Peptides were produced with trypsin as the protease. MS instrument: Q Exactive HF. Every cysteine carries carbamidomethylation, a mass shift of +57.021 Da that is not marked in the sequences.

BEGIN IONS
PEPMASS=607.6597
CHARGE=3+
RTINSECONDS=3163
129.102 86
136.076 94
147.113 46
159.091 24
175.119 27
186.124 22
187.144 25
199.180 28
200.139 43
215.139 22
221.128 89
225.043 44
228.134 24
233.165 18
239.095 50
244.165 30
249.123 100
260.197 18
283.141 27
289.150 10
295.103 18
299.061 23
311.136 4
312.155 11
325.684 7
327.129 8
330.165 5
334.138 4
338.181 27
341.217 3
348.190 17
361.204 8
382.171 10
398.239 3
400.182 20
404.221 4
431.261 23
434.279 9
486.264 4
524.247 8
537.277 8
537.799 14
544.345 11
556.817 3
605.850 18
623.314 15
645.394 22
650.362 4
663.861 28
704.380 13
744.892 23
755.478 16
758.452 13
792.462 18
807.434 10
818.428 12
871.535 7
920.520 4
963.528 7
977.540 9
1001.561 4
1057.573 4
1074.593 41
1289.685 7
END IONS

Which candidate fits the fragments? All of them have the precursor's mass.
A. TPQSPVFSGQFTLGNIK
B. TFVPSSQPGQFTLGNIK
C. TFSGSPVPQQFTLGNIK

B, which is TFVPSSQPGQFTLGNIK. Matching the b and y ions to the spectrum gives 9 for A, 13 for B and 8 for C.

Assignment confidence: confident
Fragment matches: y1-H2O (129.10), y1 (147.11), a2 (221.13), b2 (249.12), y2 (260.20), internal-QPG (283.14), b3 (348.19), internal-LGNI (398.24), internal-PSSQ (400.18), y4 (431.26), y10^2+ (537.80), y5 (544.35), y6 (645.39), y7 (792.46), y8 (920.52), y9 (977.54), y10-NH3 (1057.57), y10 (1074.59), y12 (1289.69)